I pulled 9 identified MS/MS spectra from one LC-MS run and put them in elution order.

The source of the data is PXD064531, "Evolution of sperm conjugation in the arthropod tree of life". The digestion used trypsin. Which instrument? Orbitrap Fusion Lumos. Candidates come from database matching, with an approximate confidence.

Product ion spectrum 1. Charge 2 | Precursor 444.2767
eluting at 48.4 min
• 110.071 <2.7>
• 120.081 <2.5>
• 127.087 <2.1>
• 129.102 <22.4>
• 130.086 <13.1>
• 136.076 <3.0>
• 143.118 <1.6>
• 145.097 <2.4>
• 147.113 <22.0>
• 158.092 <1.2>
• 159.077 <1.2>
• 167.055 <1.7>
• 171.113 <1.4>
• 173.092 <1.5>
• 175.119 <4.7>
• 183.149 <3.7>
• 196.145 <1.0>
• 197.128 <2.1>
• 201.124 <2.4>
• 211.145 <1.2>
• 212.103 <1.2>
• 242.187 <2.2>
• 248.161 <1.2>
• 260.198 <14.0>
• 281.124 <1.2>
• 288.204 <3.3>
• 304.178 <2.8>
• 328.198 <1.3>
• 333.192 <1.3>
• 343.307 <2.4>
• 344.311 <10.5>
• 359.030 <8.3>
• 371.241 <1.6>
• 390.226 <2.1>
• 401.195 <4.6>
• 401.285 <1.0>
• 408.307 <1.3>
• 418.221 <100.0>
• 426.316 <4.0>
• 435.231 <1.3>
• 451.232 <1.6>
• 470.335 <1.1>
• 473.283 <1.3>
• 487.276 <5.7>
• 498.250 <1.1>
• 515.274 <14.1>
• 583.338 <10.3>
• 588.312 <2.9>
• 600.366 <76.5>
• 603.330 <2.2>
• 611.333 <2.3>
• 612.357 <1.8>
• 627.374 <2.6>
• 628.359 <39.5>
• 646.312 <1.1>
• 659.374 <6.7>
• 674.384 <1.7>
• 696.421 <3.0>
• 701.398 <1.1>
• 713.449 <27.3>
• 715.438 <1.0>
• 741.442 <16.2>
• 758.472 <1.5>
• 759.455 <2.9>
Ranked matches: {"RFNPILK": 0.98}
PTMs: none | Source protein: Mitochondrial fission process protein 1 (g.19534, A0A1B6EPE1)
Peak labels:
ion	m/z
imm(F)	120.081
y1-H2O	129.102
y1-NH3	130.086
y1	147.113
PI-CO internal	183.149
PI internal	211.145
NP internal	212.103
y2-H2O	242.187
y2	260.198
b2	304.178
a3	390.226
b3-NH3	401.195
b3	418.221
y4	470.335
a4	487.276
b4-NH3	498.250
b4	515.274
a5	600.366
b5-NH3	611.333
b5	628.359
a6	713.449
b6	741.442

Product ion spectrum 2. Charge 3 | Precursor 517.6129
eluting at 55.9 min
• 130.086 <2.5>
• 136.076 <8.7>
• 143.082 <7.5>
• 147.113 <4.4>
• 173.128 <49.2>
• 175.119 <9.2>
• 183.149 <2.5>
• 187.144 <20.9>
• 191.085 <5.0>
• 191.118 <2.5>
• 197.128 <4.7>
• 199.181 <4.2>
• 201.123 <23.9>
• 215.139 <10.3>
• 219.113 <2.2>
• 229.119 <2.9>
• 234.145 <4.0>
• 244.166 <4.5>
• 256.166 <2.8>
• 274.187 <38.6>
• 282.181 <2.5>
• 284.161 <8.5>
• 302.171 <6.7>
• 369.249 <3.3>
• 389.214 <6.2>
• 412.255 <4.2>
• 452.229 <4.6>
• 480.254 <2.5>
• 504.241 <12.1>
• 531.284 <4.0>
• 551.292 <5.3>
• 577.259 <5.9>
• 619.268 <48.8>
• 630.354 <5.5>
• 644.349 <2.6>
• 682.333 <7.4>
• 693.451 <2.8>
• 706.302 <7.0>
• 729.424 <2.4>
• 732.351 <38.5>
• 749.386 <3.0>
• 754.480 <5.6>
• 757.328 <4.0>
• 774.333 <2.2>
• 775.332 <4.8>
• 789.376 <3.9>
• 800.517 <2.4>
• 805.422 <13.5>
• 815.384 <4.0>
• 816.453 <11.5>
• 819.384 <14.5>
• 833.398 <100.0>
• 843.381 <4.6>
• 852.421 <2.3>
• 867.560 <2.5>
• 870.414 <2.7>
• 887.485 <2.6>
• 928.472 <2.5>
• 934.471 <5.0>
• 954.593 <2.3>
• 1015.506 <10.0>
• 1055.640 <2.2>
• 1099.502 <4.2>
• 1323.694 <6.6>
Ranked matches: {"SMYNTSITLKPAPK": 0.90}
PTMs: none | Source protein: 3-hydroxyacyl-CoA dehydrogenase NAD binding domain-containing protein (g.22256, A0A1B6EMD7)
Peak labels:
ion	m/z
y1-NH3	130.086
imm(Y)	136.076
y1	147.113
a2	191.085
y2	244.166
y4	412.255
y7	754.480
y8	867.560
y9	954.593
y10	1055.640

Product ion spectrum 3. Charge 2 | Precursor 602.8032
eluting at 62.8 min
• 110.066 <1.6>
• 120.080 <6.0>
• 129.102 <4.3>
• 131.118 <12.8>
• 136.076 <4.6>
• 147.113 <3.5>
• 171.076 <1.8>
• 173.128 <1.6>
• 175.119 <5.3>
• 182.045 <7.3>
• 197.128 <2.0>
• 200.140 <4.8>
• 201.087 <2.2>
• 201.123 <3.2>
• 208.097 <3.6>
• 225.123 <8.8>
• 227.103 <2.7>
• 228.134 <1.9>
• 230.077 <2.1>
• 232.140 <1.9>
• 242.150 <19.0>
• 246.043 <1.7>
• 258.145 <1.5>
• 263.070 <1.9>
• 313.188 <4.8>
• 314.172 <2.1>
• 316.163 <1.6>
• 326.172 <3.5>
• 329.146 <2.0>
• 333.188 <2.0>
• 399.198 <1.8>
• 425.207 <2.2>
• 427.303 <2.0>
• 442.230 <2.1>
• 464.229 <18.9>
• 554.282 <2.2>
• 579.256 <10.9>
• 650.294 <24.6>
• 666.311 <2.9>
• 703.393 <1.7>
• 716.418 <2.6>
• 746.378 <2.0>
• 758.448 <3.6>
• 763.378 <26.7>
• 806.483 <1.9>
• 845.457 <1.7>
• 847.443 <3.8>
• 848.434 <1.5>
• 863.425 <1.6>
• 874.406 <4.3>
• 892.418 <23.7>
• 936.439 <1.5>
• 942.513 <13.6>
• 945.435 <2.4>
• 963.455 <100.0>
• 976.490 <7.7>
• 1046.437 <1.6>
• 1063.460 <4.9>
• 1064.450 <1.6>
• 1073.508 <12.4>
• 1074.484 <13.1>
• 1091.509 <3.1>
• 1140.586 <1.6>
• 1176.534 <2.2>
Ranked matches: {"LQAELADMTGR": 0.99}
PTMs: none | Source protein: MICOS complex subunit MIC60 (g.36587, A0A1B6FPY3)
Peak labels:
ion	m/z
y1	175.119
AE internal	201.087
b2-NH3	225.123
y2	232.140
b2	242.150
b3	313.188
AEL internal	314.172
y3-NH3	316.163
QAE internal	329.146
y3	333.188
b4-NH3	425.207
b4	442.230
y4	464.229
y5	579.256
y6	650.294
y7	763.378
y8-H2O	874.406
y8	892.418
y9	963.455
y10-H2O	1073.508
y10-NH3	1074.484
y10	1091.509

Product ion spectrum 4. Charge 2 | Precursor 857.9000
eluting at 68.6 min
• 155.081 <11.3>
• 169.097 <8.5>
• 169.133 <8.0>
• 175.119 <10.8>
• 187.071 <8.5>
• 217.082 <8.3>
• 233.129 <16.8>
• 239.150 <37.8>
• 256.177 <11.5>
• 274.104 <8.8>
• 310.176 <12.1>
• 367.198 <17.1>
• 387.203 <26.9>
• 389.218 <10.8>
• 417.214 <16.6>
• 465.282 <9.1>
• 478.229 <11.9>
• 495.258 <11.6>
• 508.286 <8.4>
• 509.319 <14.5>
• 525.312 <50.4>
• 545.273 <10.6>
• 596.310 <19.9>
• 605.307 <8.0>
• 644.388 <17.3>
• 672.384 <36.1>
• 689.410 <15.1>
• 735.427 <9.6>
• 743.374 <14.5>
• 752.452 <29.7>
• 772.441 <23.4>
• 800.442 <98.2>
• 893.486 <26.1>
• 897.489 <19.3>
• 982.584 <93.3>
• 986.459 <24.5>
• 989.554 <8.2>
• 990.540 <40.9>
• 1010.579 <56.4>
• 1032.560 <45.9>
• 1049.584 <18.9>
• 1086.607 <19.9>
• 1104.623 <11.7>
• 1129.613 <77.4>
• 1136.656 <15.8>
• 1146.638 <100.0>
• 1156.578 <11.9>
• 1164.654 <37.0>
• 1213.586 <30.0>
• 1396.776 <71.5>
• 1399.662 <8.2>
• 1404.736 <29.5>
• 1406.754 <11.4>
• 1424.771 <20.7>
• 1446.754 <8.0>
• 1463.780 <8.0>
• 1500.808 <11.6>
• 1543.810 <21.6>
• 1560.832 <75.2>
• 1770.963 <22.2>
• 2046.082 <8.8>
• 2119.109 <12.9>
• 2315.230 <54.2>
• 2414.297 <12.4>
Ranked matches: {"VSEGEGGLENFTQGYK": 0.90}
PTMs: none | Source protein: 1,4-alpha-glucan branching enzyme (g.36444, A0A1B6GZP8)
Peak labels:
ion	m/z
b2-H2O	169.097
y2	310.176
y3	367.198
y4-NH3	478.229
y4	495.258
y5	596.310
y6	743.374
y8	986.459
y11	1213.586
y13	1399.662

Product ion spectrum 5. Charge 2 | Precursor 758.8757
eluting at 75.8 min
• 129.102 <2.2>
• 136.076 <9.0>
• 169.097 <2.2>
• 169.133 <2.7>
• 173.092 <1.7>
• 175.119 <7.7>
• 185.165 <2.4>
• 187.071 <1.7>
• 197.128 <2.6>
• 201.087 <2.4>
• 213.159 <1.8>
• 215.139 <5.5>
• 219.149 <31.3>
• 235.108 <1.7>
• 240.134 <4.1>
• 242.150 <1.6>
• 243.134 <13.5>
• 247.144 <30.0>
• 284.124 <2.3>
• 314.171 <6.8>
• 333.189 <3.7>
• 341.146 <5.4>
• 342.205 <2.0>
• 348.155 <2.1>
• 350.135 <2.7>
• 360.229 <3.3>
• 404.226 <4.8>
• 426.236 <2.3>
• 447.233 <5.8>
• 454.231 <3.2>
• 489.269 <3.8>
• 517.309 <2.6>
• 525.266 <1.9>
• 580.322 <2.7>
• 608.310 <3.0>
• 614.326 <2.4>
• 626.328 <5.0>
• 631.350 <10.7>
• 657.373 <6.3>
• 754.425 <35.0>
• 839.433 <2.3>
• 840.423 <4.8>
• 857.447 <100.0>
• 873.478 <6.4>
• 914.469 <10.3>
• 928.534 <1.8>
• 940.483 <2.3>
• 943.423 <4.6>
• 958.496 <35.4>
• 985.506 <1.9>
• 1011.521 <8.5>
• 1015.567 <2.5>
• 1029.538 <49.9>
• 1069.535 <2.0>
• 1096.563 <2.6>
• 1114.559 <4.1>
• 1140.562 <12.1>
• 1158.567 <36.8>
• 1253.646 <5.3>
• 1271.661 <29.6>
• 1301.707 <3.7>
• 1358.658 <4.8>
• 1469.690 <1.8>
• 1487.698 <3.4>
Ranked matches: {"GEYAENVPPIGGWK": 0.90}
PTMs: none | Source protein: SCP domain-containing protein (g.37231, A0A1B6GU91)
Peak labels:
ion	m/z
y1-H2O	129.102
imm(Y)	136.076
b2	187.071
y2	333.189
b3	350.135
y4	447.233
y6	657.373
y7	754.425
y10	1096.563
Likely interfering peptide: FVIEATPENIASAR (2+, m/z 759.40): y1 175.119, b2 247.144, b3 360.229, y4 404.226, b4 489.269, y5 517.309, y6 631.350, y8 857.447, y9 958.496, y10 1029.538, y11 1158.567, y12 1271.661

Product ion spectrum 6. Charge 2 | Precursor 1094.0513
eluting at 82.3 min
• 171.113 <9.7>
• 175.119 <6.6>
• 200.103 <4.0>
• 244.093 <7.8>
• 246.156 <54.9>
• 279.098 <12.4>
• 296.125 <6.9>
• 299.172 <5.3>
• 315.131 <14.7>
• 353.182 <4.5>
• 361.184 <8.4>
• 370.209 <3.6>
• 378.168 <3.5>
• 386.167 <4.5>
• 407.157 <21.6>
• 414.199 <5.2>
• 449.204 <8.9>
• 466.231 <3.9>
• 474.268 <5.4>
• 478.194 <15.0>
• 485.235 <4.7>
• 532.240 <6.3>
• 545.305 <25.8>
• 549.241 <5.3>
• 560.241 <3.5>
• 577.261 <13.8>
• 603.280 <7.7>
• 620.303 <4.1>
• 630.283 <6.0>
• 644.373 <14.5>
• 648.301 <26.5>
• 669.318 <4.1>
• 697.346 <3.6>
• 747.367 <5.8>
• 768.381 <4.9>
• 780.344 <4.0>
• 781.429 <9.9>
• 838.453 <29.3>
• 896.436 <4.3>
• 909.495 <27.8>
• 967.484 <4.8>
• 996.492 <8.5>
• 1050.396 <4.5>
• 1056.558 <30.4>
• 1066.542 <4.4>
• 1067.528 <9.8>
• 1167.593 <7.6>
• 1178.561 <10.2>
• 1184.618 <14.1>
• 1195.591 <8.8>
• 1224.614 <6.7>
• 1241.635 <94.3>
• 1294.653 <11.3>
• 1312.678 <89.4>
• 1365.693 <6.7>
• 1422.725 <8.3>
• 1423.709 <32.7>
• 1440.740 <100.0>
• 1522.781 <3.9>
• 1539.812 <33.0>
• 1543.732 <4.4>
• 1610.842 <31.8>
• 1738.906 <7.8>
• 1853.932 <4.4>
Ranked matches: {"AVYDQAVQAGQFAGHVALDAR": 0.99}
PTMs: none
Peak labels:
ion	m/z
b2	171.113
y1	175.119
QA internal	200.103
DQ internal	244.093
y2	246.156
YD internal	279.098
QAV internal	299.172
DQA internal	315.131
y3	361.184
AVQA internal	370.209
VYD internal	378.168
YDQ internal	407.157
DQAV internal	414.199
b4	449.204
y4	474.268
YDQA internal	478.194
y5	545.305
b5-NH3	560.241
b5	577.261
a6	620.303
b6-H2O	630.283
y6	644.373
b6	648.301
b7	747.367
y7	781.429
y8	838.453
y9	909.495
y10	1056.558
y11-NH3	1167.593
y11	1184.618
y12-NH3	1224.614
y12	1241.635
y13	1312.678
y14-H2O	1422.725
y14-NH3	1423.709
y14	1440.740
y15-NH3	1522.781
y15	1539.812
b15	1543.732
y16	1610.842
y17	1738.906
y18	1853.932

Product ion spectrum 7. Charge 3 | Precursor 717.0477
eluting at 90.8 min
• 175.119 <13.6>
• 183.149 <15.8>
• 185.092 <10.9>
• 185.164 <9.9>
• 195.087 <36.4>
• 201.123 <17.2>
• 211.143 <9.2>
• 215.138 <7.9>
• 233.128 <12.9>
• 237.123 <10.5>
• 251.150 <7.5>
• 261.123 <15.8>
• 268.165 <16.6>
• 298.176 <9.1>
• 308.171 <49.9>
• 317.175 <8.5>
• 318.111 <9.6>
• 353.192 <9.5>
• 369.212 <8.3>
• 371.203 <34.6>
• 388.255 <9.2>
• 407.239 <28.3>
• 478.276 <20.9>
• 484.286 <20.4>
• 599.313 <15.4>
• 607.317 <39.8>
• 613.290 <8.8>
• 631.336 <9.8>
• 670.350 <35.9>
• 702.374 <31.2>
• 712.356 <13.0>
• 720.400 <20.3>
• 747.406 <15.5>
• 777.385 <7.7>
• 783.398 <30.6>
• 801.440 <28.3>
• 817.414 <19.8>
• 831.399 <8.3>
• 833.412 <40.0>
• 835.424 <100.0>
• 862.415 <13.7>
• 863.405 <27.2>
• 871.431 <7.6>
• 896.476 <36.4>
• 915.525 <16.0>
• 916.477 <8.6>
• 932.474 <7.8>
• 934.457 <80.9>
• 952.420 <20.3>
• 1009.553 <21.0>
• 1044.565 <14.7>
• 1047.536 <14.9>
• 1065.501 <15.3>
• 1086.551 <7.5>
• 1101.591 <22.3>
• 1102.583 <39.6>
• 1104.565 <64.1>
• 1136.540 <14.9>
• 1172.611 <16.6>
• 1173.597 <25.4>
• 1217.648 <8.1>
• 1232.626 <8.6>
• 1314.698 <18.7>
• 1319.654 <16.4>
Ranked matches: {"GHLVAELDPLGITYADLHSK": 0.99}
PTMs: none
Peak labels:
ion	m/z
PL-CO internal	183.149
b2	195.087
PL internal	211.143
IT internal	215.138
HL internal	251.150
PLG internal	268.165
b3	308.171
y3-H2O	353.192
y3	371.203
b4	407.239
b5	478.276
y4	484.286
y5	599.313
b6	607.317
y6	670.350
b7	720.400
b8-H2O	817.414
y7	833.412
b8	835.424
b9	932.474
y8	934.457
y9	1047.536
y10-H2O	1086.551
b11	1102.583
y10	1104.565
y11	1217.648
y12	1314.698
Likely interfering peptide: YPYLLAVYTSSR (2+, m/z 716.88): y1 175.119, b2 261.123, y5 613.290, y6 712.356, y7 783.398, y8 896.476

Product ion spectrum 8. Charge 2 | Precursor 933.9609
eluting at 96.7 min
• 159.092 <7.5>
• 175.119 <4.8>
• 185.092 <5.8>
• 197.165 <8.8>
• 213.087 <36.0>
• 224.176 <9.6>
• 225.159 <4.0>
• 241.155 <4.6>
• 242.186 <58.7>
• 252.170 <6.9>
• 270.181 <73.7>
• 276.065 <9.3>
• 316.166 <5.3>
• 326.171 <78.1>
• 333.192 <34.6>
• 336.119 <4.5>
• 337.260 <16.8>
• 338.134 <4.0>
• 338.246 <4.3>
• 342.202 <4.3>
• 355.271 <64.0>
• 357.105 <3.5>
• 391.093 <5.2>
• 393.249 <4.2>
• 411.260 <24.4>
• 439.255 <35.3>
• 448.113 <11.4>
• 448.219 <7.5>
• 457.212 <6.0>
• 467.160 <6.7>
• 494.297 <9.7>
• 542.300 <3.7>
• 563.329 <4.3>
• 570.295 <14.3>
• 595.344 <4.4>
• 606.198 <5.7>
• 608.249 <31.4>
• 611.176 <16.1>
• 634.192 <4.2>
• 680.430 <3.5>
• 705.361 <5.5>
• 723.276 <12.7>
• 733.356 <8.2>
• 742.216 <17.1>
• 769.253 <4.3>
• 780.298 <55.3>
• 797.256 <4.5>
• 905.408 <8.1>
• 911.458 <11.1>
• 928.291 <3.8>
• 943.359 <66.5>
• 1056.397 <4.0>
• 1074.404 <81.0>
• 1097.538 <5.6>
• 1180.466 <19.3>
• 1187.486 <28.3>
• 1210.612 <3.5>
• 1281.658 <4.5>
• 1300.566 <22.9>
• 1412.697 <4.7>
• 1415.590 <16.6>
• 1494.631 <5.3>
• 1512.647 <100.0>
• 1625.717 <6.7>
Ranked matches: {"IKIPDLIMYGDC(+57.02)DWK": 0.99}
PTMs: carbamidomethylation on C12 | Source protein: Cytosol aminopeptidase (g.25466, A0A1B6F785)
Peak labels:
ion	m/z
imm(W)	159.092
PD-CO internal	185.092
PD internal	213.087
b2-H2O	224.176
b2-NH3	225.159
b2	242.186
DC(+57.02) internal	276.065
y2-NH3	316.166
IPD internal	326.171
y2	333.192
YGD internal	336.119
b3-H2O	337.260
b3-NH3	338.246
DLI internal	342.202
b3	355.271
DC(+57.02)D internal	391.093
IPDL internal	439.255
GDC(+57.02)D internal	448.113
y3	448.219
MYGD internal	467.160
PDLIM internal	570.295
y4	608.249
b6	680.430
y5	723.276
PDLIMY internal	733.356
y6	780.298
y7	943.359
y8-H2O	1056.397
y8	1074.404
y9	1187.486
y10	1300.566
y11	1415.590
y12-H2O	1494.631
y12	1512.647

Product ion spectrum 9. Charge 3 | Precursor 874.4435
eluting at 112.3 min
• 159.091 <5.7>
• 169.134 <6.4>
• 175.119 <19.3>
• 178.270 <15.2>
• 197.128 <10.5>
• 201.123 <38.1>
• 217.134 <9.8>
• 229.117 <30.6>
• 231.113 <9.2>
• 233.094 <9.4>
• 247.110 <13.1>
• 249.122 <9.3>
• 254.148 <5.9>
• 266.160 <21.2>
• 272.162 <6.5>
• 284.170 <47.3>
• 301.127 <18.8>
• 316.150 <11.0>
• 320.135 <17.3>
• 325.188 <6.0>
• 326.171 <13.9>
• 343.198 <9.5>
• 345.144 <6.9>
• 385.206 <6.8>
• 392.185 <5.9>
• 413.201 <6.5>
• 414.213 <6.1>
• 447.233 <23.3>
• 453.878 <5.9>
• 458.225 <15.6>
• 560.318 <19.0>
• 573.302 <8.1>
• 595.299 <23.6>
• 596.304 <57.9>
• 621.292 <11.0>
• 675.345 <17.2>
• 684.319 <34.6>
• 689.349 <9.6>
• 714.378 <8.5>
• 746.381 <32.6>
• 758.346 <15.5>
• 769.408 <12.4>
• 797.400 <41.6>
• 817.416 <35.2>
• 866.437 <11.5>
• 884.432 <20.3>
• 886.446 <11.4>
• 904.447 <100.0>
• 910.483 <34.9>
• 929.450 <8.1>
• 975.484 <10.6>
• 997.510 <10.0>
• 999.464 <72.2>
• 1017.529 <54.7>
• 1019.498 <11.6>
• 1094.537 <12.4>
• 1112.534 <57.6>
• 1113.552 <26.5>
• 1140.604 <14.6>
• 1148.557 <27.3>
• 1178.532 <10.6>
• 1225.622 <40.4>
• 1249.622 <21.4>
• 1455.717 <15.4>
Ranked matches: {"DLSPVEKDDILFTMLSAADLYHK": 0.99}
PTMs: none
Peak labels:
ion	m/z
PV-CO internal	169.134
PV internal	197.128
a2	201.123
b2	229.117
FT-H2O internal	231.113
TM internal	233.094
FT internal	249.122
y2-H2O	266.160
y2	284.170
YH internal	301.127
b3	316.150
PVE internal	326.171
LSAA internal	343.198
b7²⁺	385.206
b4	413.201
LYH internal	414.213
y3	447.233
y4	560.318
y5	675.345
PVEKDD internal	684.319
y6	746.381
b7	769.408
y7	817.416
b8	884.432
y8-H2O	886.446
y8	904.447
b9	999.464
y9	1017.529
b10-H2O	1094.537
b10	1112.534
y10	1148.557
b11	1225.622
y11	1249.622
b13-H2O	1455.717